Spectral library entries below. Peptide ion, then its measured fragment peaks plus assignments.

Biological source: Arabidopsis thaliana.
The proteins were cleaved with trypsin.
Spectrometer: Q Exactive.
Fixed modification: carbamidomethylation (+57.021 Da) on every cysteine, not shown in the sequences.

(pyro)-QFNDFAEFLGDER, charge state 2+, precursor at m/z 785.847
373.155	33	b3
442.173	14	?
488.179	100	b4
572.555	9	?
589.298	23	y5
607.249	8	?
690.264	10	?
736.368	66	y6
865.396	58	y7
936.443	99	y8
1083.518	17	y9
Confidence: 0.99